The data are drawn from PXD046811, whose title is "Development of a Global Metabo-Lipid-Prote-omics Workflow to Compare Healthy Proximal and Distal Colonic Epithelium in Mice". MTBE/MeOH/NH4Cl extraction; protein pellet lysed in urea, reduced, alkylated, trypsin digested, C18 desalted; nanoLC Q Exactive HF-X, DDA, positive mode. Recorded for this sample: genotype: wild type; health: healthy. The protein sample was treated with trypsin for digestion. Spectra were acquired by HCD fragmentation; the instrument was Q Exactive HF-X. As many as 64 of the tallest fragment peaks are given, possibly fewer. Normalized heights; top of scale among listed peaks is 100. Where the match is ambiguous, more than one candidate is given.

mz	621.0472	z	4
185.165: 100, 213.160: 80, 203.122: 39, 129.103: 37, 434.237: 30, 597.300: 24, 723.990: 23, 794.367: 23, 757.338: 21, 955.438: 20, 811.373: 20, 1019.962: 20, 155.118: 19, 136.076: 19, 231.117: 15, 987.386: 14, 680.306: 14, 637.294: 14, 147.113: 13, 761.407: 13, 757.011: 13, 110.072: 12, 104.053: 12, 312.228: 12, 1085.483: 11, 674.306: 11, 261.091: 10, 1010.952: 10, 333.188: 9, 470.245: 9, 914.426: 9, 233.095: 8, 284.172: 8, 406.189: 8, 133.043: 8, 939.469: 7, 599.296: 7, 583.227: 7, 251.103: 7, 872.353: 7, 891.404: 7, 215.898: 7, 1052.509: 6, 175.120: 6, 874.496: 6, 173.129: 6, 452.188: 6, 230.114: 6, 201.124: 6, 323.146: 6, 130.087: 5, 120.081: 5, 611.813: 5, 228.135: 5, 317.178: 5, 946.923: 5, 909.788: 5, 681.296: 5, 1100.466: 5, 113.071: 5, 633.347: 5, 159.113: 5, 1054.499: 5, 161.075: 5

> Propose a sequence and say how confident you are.
VLVMEGAGHPC(cam)YLDKPDEWHK
Confidence: confident, 99%
Next best: none found

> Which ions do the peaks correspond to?
147.113 = y1; 284.172 = y2; 599.296 = y4; 811.373 = y6; 406.189 = y6^2+; 939.469 = y7; 1054.499 = y8; 794.367 = y12^2+; 891.404 = y14^2+; 955.438 = y16^2+; 637.294 = y16^3+; 1019.962 = y17^2+; 680.306 = y17^3+; 1085.483 = y18^2+; 723.990 = y18^3+; 757.011 = y19^3+; 213.160 = b2; 312.228 = b3; 129.103 = y1-18; 130.087 = y1-17; 946.923 = y16-17^2+; 1010.952 = y17-18^2+; 185.165 = a2; 203.122 = internal VM-28; 231.117 = internal VM; 233.095 = internal ME-28; 261.091 = internal ME; 323.146 = internal GAGH; 104.053 = imm. M; 110.072 = imm. H; 133.043 = imm. C(cam); 136.076 = imm. Y

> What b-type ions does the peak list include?
b2 and b3.

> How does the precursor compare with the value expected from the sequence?
Compared with the calculated m/z (621.0477), the error amounts to -0.8 ppm.